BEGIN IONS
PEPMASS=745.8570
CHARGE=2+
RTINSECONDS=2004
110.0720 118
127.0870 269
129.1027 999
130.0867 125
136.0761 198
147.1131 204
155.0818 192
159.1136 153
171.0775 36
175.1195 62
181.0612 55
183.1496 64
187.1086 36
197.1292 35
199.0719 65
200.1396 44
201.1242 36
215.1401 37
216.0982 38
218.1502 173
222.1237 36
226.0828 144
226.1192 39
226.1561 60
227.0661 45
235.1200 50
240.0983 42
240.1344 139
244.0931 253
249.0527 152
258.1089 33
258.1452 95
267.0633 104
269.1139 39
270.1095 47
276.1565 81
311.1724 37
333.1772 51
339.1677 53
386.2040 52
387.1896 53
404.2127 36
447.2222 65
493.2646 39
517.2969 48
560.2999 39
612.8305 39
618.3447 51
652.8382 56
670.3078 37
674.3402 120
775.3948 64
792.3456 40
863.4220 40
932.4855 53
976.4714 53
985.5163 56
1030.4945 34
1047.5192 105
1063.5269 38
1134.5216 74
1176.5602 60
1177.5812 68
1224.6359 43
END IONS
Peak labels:
147.1131 y1
218.1502 y2
333.1772 y3
447.2222 y4
560.2999 y5
1134.5216 y10
244.0931 b2
129.1027 y1-H2O
130.0867 y1-NH3
200.1396 y2-H2O
201.1242 y2-NH3
226.0828 b2-H2O
227.0661 b2-NH3
339.1677 b3-H2O
216.0982 a2
Assignment: ENLSDEDKLNN(+0.98)AK
Conf.: 0.99
PTMs: deamidation on N11; Calculated mass: 1489.6896 Da; Share of listed intensity explained: 40%; Bond coverage: 7 of 12; From protein: Plastin-1 (PLS1, Q14651); Location: 573-585; Order taken from the database: E1-N2, S4-K8

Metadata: Sample species: Homo sapiens. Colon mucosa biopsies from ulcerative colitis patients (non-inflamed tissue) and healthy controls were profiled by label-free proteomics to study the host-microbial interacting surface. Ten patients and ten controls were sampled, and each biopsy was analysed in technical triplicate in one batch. Experimental condition: material: colon mucosa biopsy (sigmoid); clinical group: healthy control; method: nanoLC C18, Q Exactive Plus, positive DDA, label-free. Protein cleavage by trypsin. The fragmentation method was HCD.